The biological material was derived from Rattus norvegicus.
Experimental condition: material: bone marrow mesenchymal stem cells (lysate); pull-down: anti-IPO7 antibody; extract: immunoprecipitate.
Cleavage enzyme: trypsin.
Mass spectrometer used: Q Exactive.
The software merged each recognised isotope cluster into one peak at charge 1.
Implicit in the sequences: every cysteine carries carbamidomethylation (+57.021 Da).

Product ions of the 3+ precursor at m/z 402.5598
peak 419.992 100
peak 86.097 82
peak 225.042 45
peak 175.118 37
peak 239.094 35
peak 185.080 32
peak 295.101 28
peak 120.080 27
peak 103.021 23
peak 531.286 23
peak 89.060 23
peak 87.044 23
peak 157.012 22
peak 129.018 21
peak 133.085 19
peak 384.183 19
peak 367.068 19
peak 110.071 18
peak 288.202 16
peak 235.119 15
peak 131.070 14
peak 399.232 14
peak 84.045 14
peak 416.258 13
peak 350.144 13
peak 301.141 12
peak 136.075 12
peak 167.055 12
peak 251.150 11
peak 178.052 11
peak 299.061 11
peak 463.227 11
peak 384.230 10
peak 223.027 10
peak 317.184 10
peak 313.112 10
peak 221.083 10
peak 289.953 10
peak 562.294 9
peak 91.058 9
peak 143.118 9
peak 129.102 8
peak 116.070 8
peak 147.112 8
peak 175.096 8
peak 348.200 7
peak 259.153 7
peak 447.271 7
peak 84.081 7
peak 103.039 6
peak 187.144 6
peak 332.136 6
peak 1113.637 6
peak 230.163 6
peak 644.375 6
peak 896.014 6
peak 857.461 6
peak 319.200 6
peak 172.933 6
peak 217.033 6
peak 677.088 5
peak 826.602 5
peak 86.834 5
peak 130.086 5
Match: DPHLVLDQLR
ID confidence: 99%
Also possible: none close
Modified residues: none | Molecular formula: C53H88N16O16 | Mass error: +1.0 ppm | Explained intensity: 27% | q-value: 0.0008 | Order not fixed by the main ion series: D1-H3
Identified fragments:
peak 419.992 100 "?"
peak 86.097 82 "L/I immonium"
peak 225.042 45 "?"
peak 175.118 37 "y1"
peak 239.094 35 "?"
peak 185.080 32 "?"
peak 295.101 28 "?"
peak 120.080 27 "?"
peak 103.021 23 "?"
peak 531.286 23 "y4"
peak 89.060 23 "?"
peak 87.044 23 "?"
peak 157.012 22 "?"
peak 129.018 21 "?"
peak 133.085 19 "?"
peak 384.183 19 "?"
peak 367.068 19 "?"
peak 110.071 18 "H immonium"
peak 288.202 16 "y2"
peak 235.119 15 "?"
peak 131.070 14 "?"
peak 399.232 14 "y3-17"
peak 84.045 14 "Q-17 immonium"
peak 416.258 13 "y3"
peak 350.144 13 "b3"
peak 301.141 12 "?"
peak 136.075 12 "?"
peak 167.055 12 "?"
peak 251.150 11 "?"
peak 178.052 11 "?"
peak 299.061 11 "?"
peak 463.227 11 "b4"
peak 384.230 10 "?"
peak 223.027 10 "?"
peak 317.184 10 "?"
peak 313.112 10 "?"
peak 221.083 10 "?"
peak 289.953 10 "?"
peak 562.294 9 "b5"
peak 91.058 9 "?"
peak 143.118 9 "?"
peak 129.102 8 "?"
peak 116.070 8 "?"
peak 147.112 8 "?"
peak 175.096 8 "?"
peak 348.200 7 "int(PHL)"
peak 259.153 7 "?"
peak 447.271 7 "int(PHLV)"
peak 84.081 7 "?"
peak 103.039 6 "?"
peak 187.144 6 "?"
peak 332.136 6 "b3-18"
peak 1113.637 6 "?"
peak 230.163 6 "?"
peak 644.375 6 "y5"
peak 896.014 6 "?"
peak 857.461 6 "?"
peak 319.200 6 "?"
peak 172.933 6 "?"
peak 217.033 6 "?"
peak 677.088 5 "?"
peak 826.602 5 "?"
peak 86.834 5 "?"
peak 130.086 5 "?"